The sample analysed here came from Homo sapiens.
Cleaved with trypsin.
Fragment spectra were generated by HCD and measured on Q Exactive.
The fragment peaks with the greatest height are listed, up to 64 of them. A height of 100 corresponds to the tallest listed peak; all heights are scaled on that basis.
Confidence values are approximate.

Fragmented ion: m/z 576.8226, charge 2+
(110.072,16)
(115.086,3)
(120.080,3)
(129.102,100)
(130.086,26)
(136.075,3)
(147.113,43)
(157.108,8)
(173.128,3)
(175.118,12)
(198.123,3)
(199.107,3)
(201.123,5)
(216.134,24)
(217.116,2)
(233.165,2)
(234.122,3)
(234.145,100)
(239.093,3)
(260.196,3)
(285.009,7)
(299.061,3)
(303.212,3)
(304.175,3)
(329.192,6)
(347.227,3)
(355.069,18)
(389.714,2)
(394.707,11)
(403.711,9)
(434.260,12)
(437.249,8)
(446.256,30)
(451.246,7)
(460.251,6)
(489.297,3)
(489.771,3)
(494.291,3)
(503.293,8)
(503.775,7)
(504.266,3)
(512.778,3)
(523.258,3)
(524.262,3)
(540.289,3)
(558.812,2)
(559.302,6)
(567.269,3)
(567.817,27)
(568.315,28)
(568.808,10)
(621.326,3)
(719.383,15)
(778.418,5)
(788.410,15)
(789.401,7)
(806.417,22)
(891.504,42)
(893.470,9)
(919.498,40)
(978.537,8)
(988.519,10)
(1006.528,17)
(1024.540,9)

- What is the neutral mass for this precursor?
  Evaluating 2 × (m/z − 1.00728) gives 1151.631 Da.

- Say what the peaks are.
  {"y2": 234.15, "y1-H2O": 129.10, "y1": 147.11, "a8": 891.50, "b8": 919.50, "precursor-NH3 2+": 568.32, "precursor-H2O 2+": 567.82, "y1-NH3": 130.09, "y2-H2O": 216.13, "b7": 806.42, "b9": 1006.53, "b6": 719.38, "b7-H2O": 788.41, "y4": 434.26, "b7-H2O 2+": 394.71, "b9-H2O": 988.52, "b7 2+": 403.71, "y9-H2O": 978.54, "b8-H2O 2+": 451.25, "b7-NH3": 789.40, "b9 2+": 503.78, "b8 2+": 460.25, "a7": 778.42, "SI internal": 201.12, "imm. F": 120.08, "y9-H2O 2+": 489.77, "SI-CO internal": 173.13, "b2": 304.18, "y3": 347.23, "b4": 489.30, "y2-NH3": 217.12}

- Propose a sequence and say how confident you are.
  RFKGTESISK
Assignment confidence: 99%

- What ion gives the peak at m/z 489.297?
  The peak at m/z 489.297 is b4: the first 4 residues (RFKG), charge 1+.